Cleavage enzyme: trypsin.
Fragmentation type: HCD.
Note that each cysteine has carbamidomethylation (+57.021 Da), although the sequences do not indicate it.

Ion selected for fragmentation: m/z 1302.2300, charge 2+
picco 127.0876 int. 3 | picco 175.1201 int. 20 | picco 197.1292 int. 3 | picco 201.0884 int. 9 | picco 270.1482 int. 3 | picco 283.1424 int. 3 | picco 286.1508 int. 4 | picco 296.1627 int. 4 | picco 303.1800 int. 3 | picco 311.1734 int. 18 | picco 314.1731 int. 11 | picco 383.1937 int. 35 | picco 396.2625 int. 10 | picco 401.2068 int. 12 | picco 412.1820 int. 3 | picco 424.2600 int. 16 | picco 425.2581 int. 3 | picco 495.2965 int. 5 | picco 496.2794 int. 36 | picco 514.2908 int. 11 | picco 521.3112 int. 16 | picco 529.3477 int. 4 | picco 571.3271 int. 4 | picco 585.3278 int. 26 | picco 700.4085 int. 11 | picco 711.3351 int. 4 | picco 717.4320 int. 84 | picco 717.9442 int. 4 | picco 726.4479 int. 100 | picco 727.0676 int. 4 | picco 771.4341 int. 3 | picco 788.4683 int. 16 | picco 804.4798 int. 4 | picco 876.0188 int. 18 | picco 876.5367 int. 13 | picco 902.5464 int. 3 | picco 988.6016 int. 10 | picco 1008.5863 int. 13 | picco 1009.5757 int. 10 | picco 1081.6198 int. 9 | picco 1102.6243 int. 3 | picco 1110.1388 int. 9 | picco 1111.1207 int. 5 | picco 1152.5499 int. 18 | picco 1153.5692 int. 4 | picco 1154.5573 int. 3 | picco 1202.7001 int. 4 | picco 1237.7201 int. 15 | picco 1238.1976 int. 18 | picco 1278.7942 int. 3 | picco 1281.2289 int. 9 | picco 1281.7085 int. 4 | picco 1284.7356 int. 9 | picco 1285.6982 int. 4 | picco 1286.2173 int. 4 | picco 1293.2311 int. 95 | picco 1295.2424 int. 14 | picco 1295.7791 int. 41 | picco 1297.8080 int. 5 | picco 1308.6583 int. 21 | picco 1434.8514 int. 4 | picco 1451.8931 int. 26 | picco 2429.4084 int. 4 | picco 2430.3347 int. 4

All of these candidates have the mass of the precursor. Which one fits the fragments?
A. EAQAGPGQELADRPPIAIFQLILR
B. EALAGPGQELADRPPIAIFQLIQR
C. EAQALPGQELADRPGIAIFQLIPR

Choice B, EALAGPGQELADRPPIAIFQLIQR. In terms of matched b and y ions, the counts are 4 for A, 16 for B and 4 for C.

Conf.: confident
Fragment matches: 726.45 is y12(2+); 1293.23 is precursor-H2O(2+); 1295.78 is y11; 1451.89 is y12; 1308.66 is b13; 175.12 is y1; 876.02 is y15(2+); 1152.55 is b12; 1237.72 is y23(2+); 314.17 is b3; 988.60 is y8; 1081.62 is y19(2+); 1110.14 is y20(2+); 201.09 is b2; 1434.85 is y12-NH3; 286.15 is y2-NH3; 717.94 is y12-NH3(2+); 296.16 is b3-H2O; 804.48 is y6; 529.35 is y4; 303.18 is y2; 283.14 is internal-PGQ; 412.18 is internal-PGQE